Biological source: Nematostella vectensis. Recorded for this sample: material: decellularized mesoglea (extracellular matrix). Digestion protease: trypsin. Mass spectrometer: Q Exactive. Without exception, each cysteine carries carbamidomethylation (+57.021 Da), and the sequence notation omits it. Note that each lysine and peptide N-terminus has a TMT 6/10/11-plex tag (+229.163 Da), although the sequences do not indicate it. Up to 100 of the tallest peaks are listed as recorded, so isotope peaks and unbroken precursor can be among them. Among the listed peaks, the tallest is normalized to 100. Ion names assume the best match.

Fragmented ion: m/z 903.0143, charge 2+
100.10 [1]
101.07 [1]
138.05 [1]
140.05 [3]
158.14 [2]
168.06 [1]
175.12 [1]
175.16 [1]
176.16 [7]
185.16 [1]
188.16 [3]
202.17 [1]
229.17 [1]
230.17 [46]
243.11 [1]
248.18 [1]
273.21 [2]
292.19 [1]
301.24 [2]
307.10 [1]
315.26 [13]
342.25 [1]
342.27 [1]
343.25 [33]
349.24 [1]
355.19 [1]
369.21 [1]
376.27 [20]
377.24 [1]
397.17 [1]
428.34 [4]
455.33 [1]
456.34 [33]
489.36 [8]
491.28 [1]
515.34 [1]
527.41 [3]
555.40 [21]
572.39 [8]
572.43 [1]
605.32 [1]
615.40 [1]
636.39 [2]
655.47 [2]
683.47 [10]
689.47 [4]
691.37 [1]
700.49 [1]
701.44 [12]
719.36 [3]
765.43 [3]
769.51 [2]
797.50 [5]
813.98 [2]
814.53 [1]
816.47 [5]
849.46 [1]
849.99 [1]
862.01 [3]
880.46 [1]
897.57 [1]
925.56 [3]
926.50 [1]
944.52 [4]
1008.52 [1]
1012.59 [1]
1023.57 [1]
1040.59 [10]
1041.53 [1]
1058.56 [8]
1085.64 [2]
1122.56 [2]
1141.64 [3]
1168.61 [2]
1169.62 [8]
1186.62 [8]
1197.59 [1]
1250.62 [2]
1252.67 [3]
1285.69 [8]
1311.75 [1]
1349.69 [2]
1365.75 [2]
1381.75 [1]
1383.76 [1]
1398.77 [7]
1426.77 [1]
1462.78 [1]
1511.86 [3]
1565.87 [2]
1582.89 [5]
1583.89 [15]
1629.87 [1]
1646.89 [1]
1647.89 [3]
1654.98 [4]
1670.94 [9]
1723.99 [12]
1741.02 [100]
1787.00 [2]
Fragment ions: 376.27 y1 | 489.36 y2 | 636.39 y3 | 765.43 y4 | 880.46 y5 | 1008.52 y6 | 1122.56 y7 | 1250.62 y8 | 1349.69 y9 | 1462.78 y10 | 343.25 b1 | 456.34 b2 | 555.40 b3 | 683.47 b4 | 797.50 b5 | 925.56 b6 | 1040.59 b7 | 572.39 y3-CH4SO | 701.44 y4-CH4SO | 816.47 y5-CH4SO | 944.52 y6-CH4SO | 1058.56 y7-CH4SO | 1186.62 y8-CH4SO | 1285.69 y9-CH4SO | 1398.77 y10-CH4SO | 1023.57 b7-NH3 | 1252.67 b9-CH4SO | 1365.75 b10-CH4SO | 315.26 a1 | 428.34 a2 | 527.41 a3 | 655.47 a4 | 769.51 a5 | 897.57 a6 | 1012.59 a7 | 101.07 Q immonium | 230.17 tag ion
Candidate: LLVQNQDEM[Oxidation]LK (high, 99%)
Formula: C73[13C]8H139N17[15N]2O24S
Explained intensity: 55%
Bonds covered: 10 of 10
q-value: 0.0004
Order not fixed by the main ion series: none